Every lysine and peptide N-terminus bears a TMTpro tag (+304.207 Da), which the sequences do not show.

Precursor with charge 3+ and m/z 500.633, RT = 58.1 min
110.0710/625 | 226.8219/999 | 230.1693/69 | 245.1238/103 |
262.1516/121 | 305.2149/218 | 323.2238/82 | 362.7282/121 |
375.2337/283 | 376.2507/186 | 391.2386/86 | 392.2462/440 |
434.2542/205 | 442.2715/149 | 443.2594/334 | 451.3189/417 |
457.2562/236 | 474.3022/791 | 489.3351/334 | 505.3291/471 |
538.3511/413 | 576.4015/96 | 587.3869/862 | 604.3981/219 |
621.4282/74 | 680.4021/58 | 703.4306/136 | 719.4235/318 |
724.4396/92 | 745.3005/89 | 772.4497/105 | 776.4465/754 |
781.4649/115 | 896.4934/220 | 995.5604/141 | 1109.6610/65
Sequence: SIVDGHIVLSR (very high)
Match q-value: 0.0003
From protein: Flagellum-specific ATP synthase (fliI, Q6MHY3)
Residues: 331-341
Taxon: Bdellovibrio bacteriovorus
Neutral mass: 1498.877 Da
Residues whose order the peaks leave open: S10-R11
Fragment ions:
110.0710	immonium H
245.1238	y2-NH3
262.1516	y2
305.2149	intact tag
362.7282	y6++
375.2337	y3
391.2386	y7++
392.2462	b1
457.2562	b6++
474.3022	y4
505.3291	b2
576.4015	a3
587.3869	y5
604.3981	b3
719.4235	b4
724.4396	y6
776.4465	b5
781.4649	y7
896.4934	y8
995.5604	y9

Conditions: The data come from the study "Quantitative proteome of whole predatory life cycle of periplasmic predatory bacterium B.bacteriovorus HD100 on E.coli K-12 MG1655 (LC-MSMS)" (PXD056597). Material from Bdellovibrio bacteriovorus HD100 was analysed. Sample details: strain: HD100 and K-12 MG1655; material: cell pellet; genotype: wild type; medium: Ca/HEPES buffer. Peptides were produced with trypsin as the protease. MS used: Orbitrap Fusion Lumos.